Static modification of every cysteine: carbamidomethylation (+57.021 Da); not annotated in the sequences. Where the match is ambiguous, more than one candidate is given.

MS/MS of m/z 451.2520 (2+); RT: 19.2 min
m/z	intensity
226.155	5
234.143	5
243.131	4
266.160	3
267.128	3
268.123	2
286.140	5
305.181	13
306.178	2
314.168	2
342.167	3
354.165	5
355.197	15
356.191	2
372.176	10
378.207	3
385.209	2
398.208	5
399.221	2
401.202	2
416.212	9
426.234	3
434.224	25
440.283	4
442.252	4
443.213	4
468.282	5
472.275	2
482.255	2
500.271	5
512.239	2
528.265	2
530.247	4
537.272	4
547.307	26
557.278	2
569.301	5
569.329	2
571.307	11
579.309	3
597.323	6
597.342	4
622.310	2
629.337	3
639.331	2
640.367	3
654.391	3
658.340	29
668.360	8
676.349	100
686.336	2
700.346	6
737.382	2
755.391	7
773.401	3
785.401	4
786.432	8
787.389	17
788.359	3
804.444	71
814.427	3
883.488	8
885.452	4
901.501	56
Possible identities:
#1 PKEIEASK (confidence 99%)
Formula: C39H68N10O14; Precursor mass error: -2.4 ppm; Intensity explained: 76%; Bond coverage: 7 of 7; Source protein: Succinate--CoA ligase [ADP-forming] subunit beta (sucC, B8GYZ1); Location: 250-257
Marked peaks: 226.155 b2+; 234.143 y2+; 243.131 internal-EI; 305.181 y3+; 314.168 internal-IEA; 354.165 internal-EIE-H2O; 355.197 b3+; 372.176 internal-EIE; 401.202 internal-IEAS; 416.212 y4-H2O+; 434.224 y4+; 440.283 a4+; 443.213 internal-EIEA; 468.282 b4+; 500.271 internal-KEIE; 547.307 y5+; 569.329 a5+; 579.309 b5-H2O+; 597.323 b5+; 640.367 a6+; 658.340 y6-H2O+; 668.360 b6+; 676.349 y6+; 737.382 b7-H2O+; 755.391 b7+; 786.432 y7-H2O+; 804.444 y7+; 901.501 precursor+

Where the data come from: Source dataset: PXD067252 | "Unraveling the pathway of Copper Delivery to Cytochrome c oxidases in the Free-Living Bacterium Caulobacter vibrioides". organism=Caulobacter vibrioides NA1000. Sample conditions: strain: NA1000; material: whole cells. Proteins were digested with trypsin. The mass spectrometer was timsTOF Pro.